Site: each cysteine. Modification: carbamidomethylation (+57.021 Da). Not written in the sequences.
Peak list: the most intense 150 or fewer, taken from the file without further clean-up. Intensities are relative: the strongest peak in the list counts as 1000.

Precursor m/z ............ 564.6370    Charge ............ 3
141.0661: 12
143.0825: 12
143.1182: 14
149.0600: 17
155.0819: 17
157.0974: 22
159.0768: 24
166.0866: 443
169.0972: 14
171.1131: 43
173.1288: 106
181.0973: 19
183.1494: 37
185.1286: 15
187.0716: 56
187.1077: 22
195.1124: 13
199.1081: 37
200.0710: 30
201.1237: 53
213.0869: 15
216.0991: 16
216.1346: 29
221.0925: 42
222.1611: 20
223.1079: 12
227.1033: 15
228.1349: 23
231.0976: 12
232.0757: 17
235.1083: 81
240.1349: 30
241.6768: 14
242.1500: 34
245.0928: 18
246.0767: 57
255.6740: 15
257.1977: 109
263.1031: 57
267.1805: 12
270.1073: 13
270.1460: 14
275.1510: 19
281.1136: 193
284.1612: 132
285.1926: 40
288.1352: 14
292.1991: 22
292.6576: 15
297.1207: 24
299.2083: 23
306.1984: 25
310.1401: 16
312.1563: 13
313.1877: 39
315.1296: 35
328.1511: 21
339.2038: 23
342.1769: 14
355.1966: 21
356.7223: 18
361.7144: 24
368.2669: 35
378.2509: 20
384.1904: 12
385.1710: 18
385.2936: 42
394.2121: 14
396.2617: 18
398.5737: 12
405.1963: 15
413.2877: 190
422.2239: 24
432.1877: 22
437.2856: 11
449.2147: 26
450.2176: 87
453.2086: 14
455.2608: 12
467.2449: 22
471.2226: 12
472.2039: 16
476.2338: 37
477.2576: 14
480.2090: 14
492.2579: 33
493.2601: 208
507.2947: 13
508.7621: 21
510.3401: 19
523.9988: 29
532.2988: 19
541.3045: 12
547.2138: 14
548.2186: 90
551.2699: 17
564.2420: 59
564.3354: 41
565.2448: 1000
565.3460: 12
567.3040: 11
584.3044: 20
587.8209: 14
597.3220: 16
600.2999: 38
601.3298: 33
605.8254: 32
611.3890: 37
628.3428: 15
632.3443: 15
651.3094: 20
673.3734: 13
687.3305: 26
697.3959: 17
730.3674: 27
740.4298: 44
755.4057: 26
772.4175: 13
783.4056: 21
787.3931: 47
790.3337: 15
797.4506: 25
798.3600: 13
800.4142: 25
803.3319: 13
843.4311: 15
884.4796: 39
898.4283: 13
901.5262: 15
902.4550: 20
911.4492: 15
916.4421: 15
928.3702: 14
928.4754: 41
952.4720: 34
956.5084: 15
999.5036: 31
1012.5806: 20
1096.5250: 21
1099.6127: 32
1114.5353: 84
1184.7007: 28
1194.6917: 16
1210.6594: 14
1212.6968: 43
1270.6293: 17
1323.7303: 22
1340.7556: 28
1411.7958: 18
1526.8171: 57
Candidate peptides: {"KKGVPTEGSKSIQADF": "secure, 99%"}
Matched intensity: 32%; Bond coverage: 13 of 15; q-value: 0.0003
Fragment annotation: 166.0866: y1; 255.6740: b5^2; 257.1977: b2; 263.1031: y2-H2O; 281.1136: y2; 285.1926: int(KGV); 306.1984: b6^2; 310.1401: int(PTE-H2O); 313.1877: int(IQA); 315.1296: int(QAD); 328.1511: int(PTE); 355.1966: int(GVPT); 361.7144: b7-H2O^2; 385.1710: int(PTEG); 385.2936: a4; 396.2617: b4-NH3; 413.2877: b4; 472.2039: int(PTEGS); 480.2090: y4; 510.3401: b5; 541.3045: b11-H2O^2; 600.2999: int(PTEGSK); 611.3890: b6; 697.3959: b14-H2O^2; 740.4298: b7; 755.4057: b15-NH3^2; 797.4506: b8; 884.4796: b9; 952.4720: y9; 1012.5806: b10; 1099.6127: b11; 1184.7007: a12; 1194.6917: b12-H2O; 1212.6968: b12; 1323.7303: b13-NH3; 1340.7556: b13; 1411.7958: b14; 1526.8171: b15

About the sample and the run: Species sampled: Caenorhabditis elegans. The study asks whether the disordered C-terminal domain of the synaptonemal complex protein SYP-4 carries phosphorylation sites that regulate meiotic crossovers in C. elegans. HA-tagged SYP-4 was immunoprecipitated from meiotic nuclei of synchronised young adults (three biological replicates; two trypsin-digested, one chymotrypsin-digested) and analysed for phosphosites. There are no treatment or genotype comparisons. Recorded for this sample: strain: syp-4::ha(ie29); gfp::cosa-1(meIs8); genotype: HA-tagged SYP-4, GFP-tagged COSA-1; material: meiotic nuclei from germline; time: young adult (48 hours after L1); medium: peptone-enriched nematode growth medium with E. coli OP50; treatment: bait: anti-HA antibody (SYP-4::HA); extract: anti-HA immunoprecipitation, in-gel digestion. The protease used was chymotrypsin.